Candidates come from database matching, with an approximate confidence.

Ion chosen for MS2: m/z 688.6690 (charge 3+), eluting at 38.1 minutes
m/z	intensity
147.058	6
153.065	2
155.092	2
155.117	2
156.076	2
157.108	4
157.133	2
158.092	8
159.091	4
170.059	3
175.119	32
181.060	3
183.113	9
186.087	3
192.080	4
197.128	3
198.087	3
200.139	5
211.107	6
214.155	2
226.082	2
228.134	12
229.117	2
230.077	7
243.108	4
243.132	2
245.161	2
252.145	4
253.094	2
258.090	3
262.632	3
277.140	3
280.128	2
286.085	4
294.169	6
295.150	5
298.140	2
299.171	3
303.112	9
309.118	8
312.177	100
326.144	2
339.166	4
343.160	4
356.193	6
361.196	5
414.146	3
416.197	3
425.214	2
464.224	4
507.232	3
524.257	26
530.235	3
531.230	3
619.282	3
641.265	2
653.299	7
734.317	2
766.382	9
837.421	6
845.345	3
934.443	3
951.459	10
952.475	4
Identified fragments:
- 312.177: y2
- 175.119: y1
- 524.257: y4
- 228.134: b2
- 951.459: y8
- 766.382: y6
- 303.112: internal-QC(pam)
- 158.092: y1-NH3
- 230.077: internal-DN
- 653.299: y5
- 211.107: b2-NH3
- 294.169: y2-H2O
- 837.421: y7
- 356.193: b3
- 200.139: a2
- 295.150: y2-NH3
- 243.108: internal-NQ
- 339.166: b3-NH3
- 343.160: internal-LDN
- 157.108: y1-H2O
- 186.087: internal-NA
- 507.232: y4-NH3
- 416.197: internal-C(pam)QL
- 299.171: internal-INA
- 934.443: y8-NH3
- 530.235: b4
- 262.632: y4++
- 229.117: internal-LD
- 641.265: b5-NH3
- 243.132: internal-LE
- 253.094: internal-DH
Candidate sequences:
1. LNQC(pam)QLDNINALEPDHR [0.90]
Modified residues: propionamide on C4; Formula: C85H138N28O30S; Theoretical neutral mass: 2062.9854 Da; Error: -0.1 ppm; Explained intensity: 73%; Neutral mass: 2062.985 Da; Order not shown by the fragments: L1-N2, Q5-I9, P14-D15

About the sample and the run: Protease used: trypsin. Method used for fragmentation: HCD.